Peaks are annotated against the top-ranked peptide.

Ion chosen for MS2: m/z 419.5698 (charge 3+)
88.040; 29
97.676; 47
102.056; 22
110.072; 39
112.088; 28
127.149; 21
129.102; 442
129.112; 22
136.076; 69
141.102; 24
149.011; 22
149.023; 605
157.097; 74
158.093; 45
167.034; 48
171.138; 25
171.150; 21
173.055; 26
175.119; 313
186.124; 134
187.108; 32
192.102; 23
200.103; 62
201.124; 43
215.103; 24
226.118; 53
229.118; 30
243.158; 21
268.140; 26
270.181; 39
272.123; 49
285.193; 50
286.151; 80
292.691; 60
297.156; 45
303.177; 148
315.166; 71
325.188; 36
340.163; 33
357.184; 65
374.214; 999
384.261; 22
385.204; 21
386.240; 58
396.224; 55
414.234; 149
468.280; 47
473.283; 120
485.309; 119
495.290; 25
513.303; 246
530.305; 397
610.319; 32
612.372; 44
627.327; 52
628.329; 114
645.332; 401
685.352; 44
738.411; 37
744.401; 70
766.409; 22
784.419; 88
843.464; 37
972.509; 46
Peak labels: {"imm D": 88.040, "imm E": 102.056, "imm R-NH3": 112.088, "a2": 129.102, "imm R": 129.112, "b2": 157.097, "y1-NH3": 158.093, "DG internal": 173.055, "y1": 175.119, "GK internal": 186.124, "VD-CO internal": 187.108, "AQ internal": 200.103, "EV-CO internal": 201.124, "VD internal": 215.103, "EV internal": 229.118, "VDG internal": 272.123, "b3": 285.193, "y2-NH3": 286.151, "GKE-H2O internal": 297.156, "y2": 303.177, "GKE internal": 315.166, "y3-NH3": 357.184, "y3": 374.214, "a4": 386.240, "b4-H2O": 396.224, "b4": 414.234, "y4": 473.283, "a5": 485.309, "b5-H2O": 495.290, "b5": 513.303, "y5": 530.305, "b6": 612.372, "y6-H2O": 627.327, "y6": 645.332, "y7": 744.401, "b8-H2O": 766.409, "b8": 784.419, "y8": 843.464, "y9": 972.509}
Ranked matches:
1. VGKEVVDGVAQR 99%
Formula: C53H93N17O18
Matched intensity: 76%
Bond coverage: 10 of 11
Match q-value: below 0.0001
Observed mass: 1255.688 Da
Residues whose order the peaks leave open: V1-G2

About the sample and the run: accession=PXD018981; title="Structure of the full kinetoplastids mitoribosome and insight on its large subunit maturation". Species in the dataset: Leishmania tarentolae and Trypanosoma cruzi cruzi. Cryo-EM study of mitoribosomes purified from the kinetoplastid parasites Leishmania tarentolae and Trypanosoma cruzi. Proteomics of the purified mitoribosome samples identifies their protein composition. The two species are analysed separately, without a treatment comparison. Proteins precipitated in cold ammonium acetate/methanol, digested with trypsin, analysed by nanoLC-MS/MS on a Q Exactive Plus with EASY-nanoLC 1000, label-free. Proteins were subjected to digestion with trypsin. Peptides were fragmented with HCD.